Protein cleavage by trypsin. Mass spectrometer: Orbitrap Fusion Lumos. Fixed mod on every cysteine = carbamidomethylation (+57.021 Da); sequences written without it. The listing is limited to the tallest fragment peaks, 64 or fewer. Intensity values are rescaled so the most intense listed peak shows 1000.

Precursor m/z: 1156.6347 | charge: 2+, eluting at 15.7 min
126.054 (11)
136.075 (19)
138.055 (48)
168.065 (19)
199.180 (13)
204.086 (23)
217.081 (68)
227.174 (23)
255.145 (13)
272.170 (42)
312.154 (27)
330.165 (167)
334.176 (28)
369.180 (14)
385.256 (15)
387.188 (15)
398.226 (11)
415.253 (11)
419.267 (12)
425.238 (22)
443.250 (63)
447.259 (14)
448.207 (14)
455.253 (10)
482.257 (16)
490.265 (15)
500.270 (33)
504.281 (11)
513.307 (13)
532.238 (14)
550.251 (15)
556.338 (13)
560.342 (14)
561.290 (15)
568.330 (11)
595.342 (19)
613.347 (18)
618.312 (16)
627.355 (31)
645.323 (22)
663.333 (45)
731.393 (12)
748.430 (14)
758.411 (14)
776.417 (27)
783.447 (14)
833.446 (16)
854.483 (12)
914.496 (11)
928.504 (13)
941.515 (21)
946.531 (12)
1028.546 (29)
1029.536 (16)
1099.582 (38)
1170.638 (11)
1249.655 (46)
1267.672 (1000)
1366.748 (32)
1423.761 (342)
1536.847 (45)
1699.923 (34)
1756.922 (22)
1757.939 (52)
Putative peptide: SEILLGYLGVPAASSAGVNGALPR
Confidence: 99%
Theoretical neutral mass: 2311.2536 Da | Precursor error: +0.5 ppm | Intensity explained: 81% | Backbone bonds with an ion: 18 of 23 | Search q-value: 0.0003 | Stretches of unproven order: S1-E2, P11-A12, G17-V18, G20-A21, P23-R24
Assignments: 272.170 -> y2; 385.256 -> y3; 513.307 -> y5; 627.355 -> y6; 783.447 -> y8; 854.483 -> y9; 941.515 -> y10; 1028.546 -> y11; 1099.582 -> y12; 1267.672 -> y14; 1366.748 -> y15; 1423.761 -> y16; 1536.847 -> y17; 1699.923 -> y18; 1756.922 -> y19; 217.081 -> b2; 330.165 -> b3; 443.250 -> b4; 556.338 -> b5; 613.347 -> b6; 776.417 -> b7; 946.531 -> b9; 255.145 -> y2-NH3; 1249.655 -> y14-H2O; 312.154 -> b3-H2O; 425.238 -> b4-H2O; 595.342 -> b6-H2O; 758.411 -> b7-H2O; 928.504 -> b9-H2O; 415.253 -> a4; 199.180 -> int(IL-CO); 227.174 -> int(IL); 334.176 -> int(LGY); 447.259 -> int(LLGY); 136.075 -> immonium Y